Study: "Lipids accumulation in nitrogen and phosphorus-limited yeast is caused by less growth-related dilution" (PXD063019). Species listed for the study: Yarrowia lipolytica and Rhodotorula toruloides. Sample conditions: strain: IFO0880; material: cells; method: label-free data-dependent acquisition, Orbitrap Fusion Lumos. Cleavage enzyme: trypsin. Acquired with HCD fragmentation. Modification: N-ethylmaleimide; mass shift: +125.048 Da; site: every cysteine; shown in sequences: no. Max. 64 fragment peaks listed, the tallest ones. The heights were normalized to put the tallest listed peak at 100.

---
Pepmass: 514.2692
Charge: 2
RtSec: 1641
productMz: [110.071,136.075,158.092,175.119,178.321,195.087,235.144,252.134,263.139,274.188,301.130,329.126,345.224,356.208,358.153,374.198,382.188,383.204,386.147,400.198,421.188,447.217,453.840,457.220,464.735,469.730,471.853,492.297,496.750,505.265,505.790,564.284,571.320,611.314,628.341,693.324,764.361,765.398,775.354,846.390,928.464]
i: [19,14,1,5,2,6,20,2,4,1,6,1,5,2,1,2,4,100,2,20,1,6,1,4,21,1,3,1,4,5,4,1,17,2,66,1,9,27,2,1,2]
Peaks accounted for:
175.119	y1
345.224	y3
571.320	y5
628.341	y6
765.398	y7
383.204	y7^2+
928.464	y8
464.735	y8^2+
263.139	b2
400.198	b3
457.220	b4
158.092	y1-17
611.314	y6-17
374.198	y7-18^2+
382.188	b3-18
235.144	a2
505.265	p-18^2+
195.087	int HG
301.130	int YH
358.153	int YHG
110.071	imm. H
136.075	imm. Y
First choice: VYHGPEGLR 99%
PTMs: none
Molecular formula: C46H70N14O13
Calculated mass: 1026.5247 Da
Error: -0.8 ppm
Backbone bonds with an ion: 6 of 8